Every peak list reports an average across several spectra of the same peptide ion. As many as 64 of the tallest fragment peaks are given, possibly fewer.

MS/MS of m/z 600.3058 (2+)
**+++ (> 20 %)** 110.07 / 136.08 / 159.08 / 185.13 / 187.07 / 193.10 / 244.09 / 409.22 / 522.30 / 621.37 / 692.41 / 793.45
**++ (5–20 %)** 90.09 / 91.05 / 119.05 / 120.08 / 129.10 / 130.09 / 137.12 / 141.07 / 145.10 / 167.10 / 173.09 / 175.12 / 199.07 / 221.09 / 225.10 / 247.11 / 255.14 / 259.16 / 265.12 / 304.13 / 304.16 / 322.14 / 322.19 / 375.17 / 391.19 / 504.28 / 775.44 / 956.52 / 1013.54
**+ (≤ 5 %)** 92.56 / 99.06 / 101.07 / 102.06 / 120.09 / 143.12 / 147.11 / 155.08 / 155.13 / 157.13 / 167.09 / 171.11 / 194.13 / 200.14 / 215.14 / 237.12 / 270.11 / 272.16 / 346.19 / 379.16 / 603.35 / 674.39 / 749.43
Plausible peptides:
* DAGYTAVISHR[Label:13C(6)15N(4)] (99%)
PTMs: a heavy SILAC label on R11
Chemical formula: C45[13C]6H80N12[15N]4O17
Calculated monoisotopic mass: 1198.5970 Da
Explained intensity: 75%
Bonds covered: 9 of 10
Identified fragments:
* 110.07 = H immonium
* 136.08 = Y immonium
* 143.12 = int AV-28
* 145.10 = int TA-28
* 155.08 = int TA-18
* 159.08 = a2
* 171.11 = int AV
* 173.09 = int TA
* 185.13 = y1
* 187.07 = b2
* 193.10 = int GY-28
* 221.09 = int GY
* 225.10 = int SH
* 237.12 = int YT-28
* 244.09 = b3
* 247.11 = int YT-18
* 265.12 = int YT
* 272.16 = int TAV
* 304.13 = int GYT-18
* 322.14 = int GYT
* 322.19 = y2
* 409.22 = y3
* 522.30 = y4
* 621.37 = y5
* 692.41 = y6
* 775.44 = y7-18
* 793.45 = y7
* 956.52 = y8
* 1013.54 = y9

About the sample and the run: Sample: Escherichia coli. The technique used to fragment the peptides was HCD.